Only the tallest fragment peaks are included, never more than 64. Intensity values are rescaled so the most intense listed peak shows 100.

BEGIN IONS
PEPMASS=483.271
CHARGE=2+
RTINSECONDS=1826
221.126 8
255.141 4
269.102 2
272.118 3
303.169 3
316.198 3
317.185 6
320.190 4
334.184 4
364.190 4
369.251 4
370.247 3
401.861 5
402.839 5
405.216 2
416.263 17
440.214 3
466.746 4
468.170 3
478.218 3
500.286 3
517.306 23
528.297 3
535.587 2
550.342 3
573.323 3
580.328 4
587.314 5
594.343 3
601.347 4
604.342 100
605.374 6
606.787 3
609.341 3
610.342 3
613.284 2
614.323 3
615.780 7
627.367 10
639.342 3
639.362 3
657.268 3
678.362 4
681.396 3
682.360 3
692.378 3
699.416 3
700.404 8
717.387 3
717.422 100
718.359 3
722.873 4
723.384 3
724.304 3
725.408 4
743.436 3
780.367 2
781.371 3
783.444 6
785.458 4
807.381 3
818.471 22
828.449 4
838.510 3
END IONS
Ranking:
* FTLSTLQR - 99%
Theoretical neutral mass: 964.5342 Da | Share of listed intensity explained: 60% | Protein match: NrtR DNA-binding winged helix domain-containing protein (CCNA_01517, A0A0H3C851) | Position in protein: 270-277 | Taxon: Caulobacter vibrioides | Termini: one end was not made by the enzyme | Order not shown by the fragments: L6-R8
Fragment assignments:
- 717.422: y6
- 604.342: y5
- 517.306: y4
- 818.471: y7
- 416.263: y3
- 221.126: a2
- 700.404: y6-NH3
- 587.314: y5-NH3
- 500.286: y4-NH3
- 699.416: y6-H2O

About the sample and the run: The sample was sourced from Caulobacter vibrioides NA1000. Conditions of this sample: strain: NA1000; medium: PYE. Proteins were digested with trypsin. What were the spectra measured on? timsTOF Pro.